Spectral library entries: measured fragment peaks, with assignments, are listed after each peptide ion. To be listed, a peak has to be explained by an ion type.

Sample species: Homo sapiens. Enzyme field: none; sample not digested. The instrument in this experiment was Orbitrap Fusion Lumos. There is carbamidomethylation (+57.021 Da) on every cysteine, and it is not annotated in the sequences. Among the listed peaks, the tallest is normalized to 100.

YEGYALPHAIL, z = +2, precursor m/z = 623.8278
{102.0547, 3.35} = imm. E
{136.0756, 73.88} = imm. Y
{235.1179, 11.06} = PH internal
{265.1175, 81.20} = a2
{293.1124, 67.38} = b2
{306.1549, 8.25} = PHA internal
{350.1341, 25.00} = b3
{419.2390, 20.12} = ALPH internal
{550.3329, 71.09} = y5
{663.4202, 8.03} = y6
{734.4553, 16.25} = y7
{897.5166, 9.49} = y8
{954.5391, 100.00} = y9
{1083.5785, 17.25} = y10
Confidence in the match: 99%

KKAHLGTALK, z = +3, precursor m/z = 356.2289
{110.0712, 17.37} = imm. H
{129.1021, 100.00} = b2^2+
{130.0861, 58.98} = y1-NH3
{147.1125, 48.44} = y1
{181.1077, 6.50} = AH-CO internal
{209.1028, 17.82} = AH internal
{212.1025, 20.19} = GTA-H2O internal
{230.1128, 7.54} = GTA internal
{251.1489, 8.92} = HL internal
{260.1968, 18.84} = y2
{281.1786, 8.80} = b5-NH3^2+
{322.1863, 12.35} = AHL internal
{331.2326, 10.42} = y3
{337.1967, 19.57} = KAH internal
{343.1960, 9.19} = LGTA internal
{359.7200, 6.23} = b7-H2O^2+
{360.2129, 13.46} = b7-NH3^2+
{368.7260, 11.57} = b7^2+
{370.2248, 19.65} = y7^2+
{395.7318, 14.14} = b8-NH3^2+
{404.2441, 7.51} = b8^2+
{432.2804, 14.36} = y4
{437.2966, 7.00} = a4
{448.2658, 37.06} = b4-NH3
{450.2817, 10.22} = KAHL internal
{460.7871, 10.74} = b9^2+
{465.2914, 14.54} = b4
{471.2890, 5.47} = y5-H2O
{489.3024, 64.75} = y5
{602.3845, 25.02} = y6
{739.4435, 8.01} = y7
{790.4612, 6.25} = b8-NH3
{792.4744, 5.48} = y8-H2O
{807.4820, 15.20} = b8
{810.4840, 11.26} = y8
{938.5753, 30.18} = y9
Confidence in the match: 99%